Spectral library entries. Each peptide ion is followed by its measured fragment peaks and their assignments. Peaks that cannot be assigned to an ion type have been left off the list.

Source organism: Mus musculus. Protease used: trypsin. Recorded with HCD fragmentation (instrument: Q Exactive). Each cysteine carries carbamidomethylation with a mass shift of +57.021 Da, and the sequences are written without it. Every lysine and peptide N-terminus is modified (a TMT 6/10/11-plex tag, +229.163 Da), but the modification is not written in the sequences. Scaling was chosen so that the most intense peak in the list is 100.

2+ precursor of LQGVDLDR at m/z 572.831
112.09 7 Imm-R-NH3
157.11 4 y1-H2O
158.09 17 y1-NH3
175.12 100 y1
201.12 5 internal DL-CO
229.12 6 internal DL
230.17 61 tag ion
272.12 2 internal GVD
273.12 9 y2-NH3
285.16 2 internal QGV
290.15 3 y2
315.26 15 a1
343.25 22 b1
344.15 2 internal DLD
386.20 2 y3-NH3
400.18 2 internal QGVD
403.23 40 y3
443.32 2 a2
471.31 15 b2
501.23 3 y4-NH3
518.26 2 y4
528.34 18 b3
599.41 8 a4
627.40 8 b4
674.35 4 y6
742.43 34 b5
785.38 3 y7-NH3
802.41 2 y7
855.52 3 b6
970.55 7 b7
Certainty: 0.99

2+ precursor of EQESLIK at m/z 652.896
101.07 3 Imm-Q
230.17 100 tag ion
331.22 20 a1
359.21 32 b1
376.28 64 y1
459.28 4 a2
487.27 13 b2
489.36 20 y2
588.32 7 a3
602.44 7 y3
616.31 17 b3
643.89 4 precursor-H2O(2+)
644.38 11 precursor-NH3(2+)
685.34 4 b4-H2O
689.48 14 y4
703.35 20 b4
788.44 8 a5
798.42 7 b5-H2O
816.43 25 b5
818.52 5 y5
929.51 14 b6
946.58 6 y6
Certainty: 0.85
Other candidates: EQESILK (prob. 0.15)

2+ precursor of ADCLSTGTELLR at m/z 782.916
112.09 5 Imm-R-NH3
157.11 2 y1-H2O
158.09 9 y1-NH3
175.12 39 y1
230.17 100 tag ion
271.18 7 y2-NH3
273.21 11 a1
288.20 5 y2
301.21 16 b1
384.26 3 y3-NH3
401.29 10 y3
416.23 37 b2
548.27 6 a3
576.26 13 b3
661.35 6 a4
689.35 16 b4
773.91 5 precursor-H2O(2+)
776.38 8 b5
789.45 5 y7
876.47 5 y8
934.45 6 b7
1017.49 3 b8-H2O
1149.59 12 y10
1164.54 7 b9
1277.62 2 b10
Certainty: 0.99

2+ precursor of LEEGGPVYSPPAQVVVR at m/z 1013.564
112.09 3 Imm-R-NH3
136.08 7 Imm-Y
158.09 4 y1-NH3
175.12 31 y1
195.11 3 internal PP
230.17 100 tag ion
257.16 4 y2-NH3
266.15 6 internal PPA
274.19 5 y2
297.16 7 internal PAQ
315.26 33 a1
343.25 44 b1
373.26 5 y3
394.21 20 internal PPAQ
396.23 4 internal PAQV
444.30 15 a2
472.30 50 b2
493.28 13 internal PPAQV
573.35 17 a3
592.35 10 internal PPAQVV
601.34 32 b3
658.36 25 b4
687.39 7 a5
697.37 3 b5-H2O
715.38 35 b5
768.48 5 y7
812.44 8 b6
848.50 8 y8-NH3
865.53 38 y8
883.51 18 a7
911.50 29 b7
952.56 24 y9
1004.55 3 precursor-H2O(2+)
1005.06 5 precursor-H2O(2+)+i
1046.57 7 a8
1074.57 18 b8
1115.62 14 y10
1133.60 5 a9
1143.59 10 b9-H2O
1161.60 20 b9
1311.74 11 y12
1368.76 8 y13
1425.78 17 y14
1554.83 7 y15
1683.87 5 y16
Certainty: 0.99

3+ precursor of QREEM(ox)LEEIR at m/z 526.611
102.06 15 Imm-E
112.09 9 Imm-R-NH3
157.11 3 y1-H2O
158.09 13 y1-NH3
175.12 51 y1
215.14 3 internal LE-CO
230.17 14 tag ion
241.08 4 internal EE-H2O
243.13 3 internal LE
257.67 6 b2(2+)
259.09 4 internal EE
271.18 11 y2-NH3
288.20 100 y2
322.19 6 b3(2+)
358.23 8 b1
386.71 16 b4(2+)
417.25 8 y3
460.23 3 b5(2+)
497.30 8 b2-NH3
505.28 33 precursor-CH4SO(3+)
528.28 3 y4-H2O
546.29 12 y4
581.29 4 b7(2+)
626.35 9 b3-NH3
659.37 9 y5
742.41 8 y6-CH4SO
755.39 8 b4-NH3
1097.58 2 b7-CH4SO
Certainty: 0.99

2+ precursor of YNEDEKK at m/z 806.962
230.17 100 tag ion
365.24 6 a1
376.28 20 y1
610.85 6 y6(2+)
636.32 14 b3
733.53 16 y2
751.34 26 b4
797.95 6 precursor-H2O(2+)
862.58 15 y3
880.39 6 b5
1220.69 7 y6
Certainty: 0.95